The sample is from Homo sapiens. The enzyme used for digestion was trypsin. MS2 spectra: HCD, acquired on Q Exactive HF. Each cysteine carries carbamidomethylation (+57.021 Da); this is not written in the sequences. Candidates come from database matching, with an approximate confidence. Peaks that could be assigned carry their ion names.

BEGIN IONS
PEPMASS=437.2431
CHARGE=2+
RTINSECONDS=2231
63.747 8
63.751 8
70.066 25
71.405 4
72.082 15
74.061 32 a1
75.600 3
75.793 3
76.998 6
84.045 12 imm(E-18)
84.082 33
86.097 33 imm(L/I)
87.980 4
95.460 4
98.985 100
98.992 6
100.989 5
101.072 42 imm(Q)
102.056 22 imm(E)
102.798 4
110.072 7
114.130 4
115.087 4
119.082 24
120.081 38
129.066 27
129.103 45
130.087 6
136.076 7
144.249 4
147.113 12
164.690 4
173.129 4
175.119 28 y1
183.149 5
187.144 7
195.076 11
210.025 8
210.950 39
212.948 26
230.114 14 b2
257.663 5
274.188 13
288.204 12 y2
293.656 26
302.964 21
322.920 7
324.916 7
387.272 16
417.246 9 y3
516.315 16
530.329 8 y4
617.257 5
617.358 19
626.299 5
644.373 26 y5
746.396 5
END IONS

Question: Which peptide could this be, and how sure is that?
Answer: TQNLEIR (98%)

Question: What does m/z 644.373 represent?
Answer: Ion: y5. m/z: 644.373. Corresponds to the last 5 residues (NLEIR), charge 1+.